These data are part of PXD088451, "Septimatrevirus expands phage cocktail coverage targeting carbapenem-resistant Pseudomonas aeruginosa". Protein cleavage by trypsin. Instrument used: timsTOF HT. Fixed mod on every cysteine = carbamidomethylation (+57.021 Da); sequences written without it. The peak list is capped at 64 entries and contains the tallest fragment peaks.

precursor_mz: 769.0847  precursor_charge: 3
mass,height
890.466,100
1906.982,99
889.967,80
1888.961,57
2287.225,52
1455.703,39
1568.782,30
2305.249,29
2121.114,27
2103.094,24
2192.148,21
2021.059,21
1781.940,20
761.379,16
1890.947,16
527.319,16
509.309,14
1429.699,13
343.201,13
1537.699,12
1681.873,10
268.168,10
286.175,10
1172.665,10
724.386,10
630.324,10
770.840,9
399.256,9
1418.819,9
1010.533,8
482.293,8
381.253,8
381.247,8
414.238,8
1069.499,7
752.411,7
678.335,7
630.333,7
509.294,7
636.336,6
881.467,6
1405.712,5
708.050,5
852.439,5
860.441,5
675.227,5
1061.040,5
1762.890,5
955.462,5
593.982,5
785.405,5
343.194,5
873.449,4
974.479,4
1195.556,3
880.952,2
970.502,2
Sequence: IATIQPLITWVDTEHNAVQR (confidence 0.99)
Molecular formula: C103H165N29O31
Calculated monoisotopic mass: 2304.2226 Da
Mass error: +4.2 ppm
Share of listed intensity explained: 63%
Neutral mass: 2304.232 Da
Residues whose order the peaks leave open: T9-V11, D12-E14, H15-R20
Assigned peaks: y6 = 724.386, y9 +DTE = 1069.499, y12 +TWV = 1455.703, y13 +I = 1568.782, y14 +L = 1681.873, y15^2+ +P = 889.967, y16 +Q = 1906.982, y17^2+ +I = 1010.533, y18 +T = 2121.114, y19 +A = 2192.148, b3 +IAT = 286.175, b4 +I = 399.256, b5 +Q = 527.319, y15-18^2+ = 880.952, y16-18 = 1888.961, y18-18 = 2103.094, b3-18 = 268.168, b4-18 = 381.253, b5-18 = 509.309, int. ATIQ = 414.238, y15^2+ M+1 = 890.466